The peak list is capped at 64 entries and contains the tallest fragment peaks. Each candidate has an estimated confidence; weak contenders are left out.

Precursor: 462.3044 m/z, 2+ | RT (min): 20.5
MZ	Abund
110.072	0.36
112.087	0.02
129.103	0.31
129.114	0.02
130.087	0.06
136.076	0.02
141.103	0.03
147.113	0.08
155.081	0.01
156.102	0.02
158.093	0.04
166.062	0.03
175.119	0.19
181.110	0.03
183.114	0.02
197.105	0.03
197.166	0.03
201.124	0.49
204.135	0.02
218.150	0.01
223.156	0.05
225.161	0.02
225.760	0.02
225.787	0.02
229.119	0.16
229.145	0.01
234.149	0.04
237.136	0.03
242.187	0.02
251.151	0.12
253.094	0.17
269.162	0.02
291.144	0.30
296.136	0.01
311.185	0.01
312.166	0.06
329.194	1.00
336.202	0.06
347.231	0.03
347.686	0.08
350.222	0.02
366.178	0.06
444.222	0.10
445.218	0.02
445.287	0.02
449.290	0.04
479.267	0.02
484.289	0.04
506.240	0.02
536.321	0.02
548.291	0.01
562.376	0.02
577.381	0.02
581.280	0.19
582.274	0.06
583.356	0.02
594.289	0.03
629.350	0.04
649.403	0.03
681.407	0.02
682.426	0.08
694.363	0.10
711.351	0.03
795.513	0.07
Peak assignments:
y1	147.113
y2	234.149
y3	347.231
y4	484.289
y5	583.356
y6	682.426
y7	795.513
b2	242.187
b5	577.381
y1-18	129.103
y1-17	130.087
b2-17	225.161
H immonium	110.072
ID: KLVVHLSK - high
Modifications: none | Monoisotopic mass: 922.5964 Da | Precursor mass error: -2.3 ppm | Explained intensity: 22% | Observed mass: 922.594 Da | Order not fixed by the main ion series: none

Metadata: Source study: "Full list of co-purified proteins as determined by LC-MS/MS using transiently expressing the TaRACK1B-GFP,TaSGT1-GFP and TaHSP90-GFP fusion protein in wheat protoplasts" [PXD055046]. The sample originates from Triticum aestivum. GFP-tagged wheat proteins TaRACK1B, TaSGT1 and TaHSP90 were transiently expressed in wheat protoplasts and immunoprecipitated to identify their co-purifying interacting proteins by LC-MS/MS. Each run holds the pull-down of one bait protein. Recorded for this sample: material: protoplasts; genotype: transient expression of TaSGT1-GFP; treatment: bait TaSGT1-GFP; time: 16 h after transfection; extract: immunoprecipitation eluate. The proteins were cleaved with trypsin. MS/MS fragmentation: HCD.